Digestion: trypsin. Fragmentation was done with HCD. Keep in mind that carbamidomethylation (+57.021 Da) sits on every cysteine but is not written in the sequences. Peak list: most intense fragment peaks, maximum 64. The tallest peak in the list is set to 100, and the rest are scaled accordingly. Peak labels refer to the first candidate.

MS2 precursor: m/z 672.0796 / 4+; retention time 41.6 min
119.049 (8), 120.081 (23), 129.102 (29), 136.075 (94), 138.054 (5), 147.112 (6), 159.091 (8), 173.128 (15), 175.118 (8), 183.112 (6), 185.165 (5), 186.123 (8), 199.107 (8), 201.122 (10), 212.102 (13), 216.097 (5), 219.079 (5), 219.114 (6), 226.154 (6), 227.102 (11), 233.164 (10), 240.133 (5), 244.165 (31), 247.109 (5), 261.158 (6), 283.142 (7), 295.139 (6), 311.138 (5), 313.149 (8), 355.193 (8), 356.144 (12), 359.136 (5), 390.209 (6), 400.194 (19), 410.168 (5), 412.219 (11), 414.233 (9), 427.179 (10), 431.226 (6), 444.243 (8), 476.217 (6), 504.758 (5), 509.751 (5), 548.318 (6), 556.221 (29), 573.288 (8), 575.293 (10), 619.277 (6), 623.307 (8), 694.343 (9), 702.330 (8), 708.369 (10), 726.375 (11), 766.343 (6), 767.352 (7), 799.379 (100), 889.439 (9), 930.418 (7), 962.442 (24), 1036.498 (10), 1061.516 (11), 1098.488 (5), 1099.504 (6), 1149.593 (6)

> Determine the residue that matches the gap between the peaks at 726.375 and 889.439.
The separation is 163.064, consistent with tyrosine (Y) at residue mass 163.063.

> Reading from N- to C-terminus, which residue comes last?
K, lysine.

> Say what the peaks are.
147.112	y1
244.165	y2
444.243	y4
573.288	y5
702.330	y6
799.379	y7
400.194	y7²⁺
962.442	y8
1061.516	y9
414.233	b4
726.375	b7
889.439	b8
1036.498	b9
1149.593	b10
575.293	b10²⁺
129.102	y1-H2O
226.154	y2-H2O
355.193	y3-H2O
199.107	b4-NH3²⁺
708.369	b7-H2O
509.751	b9-H2O²⁺
186.123	internal-GK
212.102	internal-PN
216.097	internal-NT
219.079	internal-AM[Oxidation]
219.114	internal-M[Oxidation]V-CO
227.102	internal-PE
233.164	internal-FI-CO
247.109	internal-M[Oxidation]V
261.158	internal-FI
283.142	internal-YF-CO
295.139	internal-PNT-H2O
311.138	internal-YF
313.149	internal-PNT
356.144	internal-PEE
427.179	internal-PEEA
556.221	internal-PEEAE
120.081	imm. F
136.075	imm. Y

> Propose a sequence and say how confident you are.
LGKDPNTYFIVGTAM[Oxidation]VYPEEAEPK [firm]

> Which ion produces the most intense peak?
m/z 799.379 is identified as y7, representing the last 7 residues (PEEAEPK), charge 1+.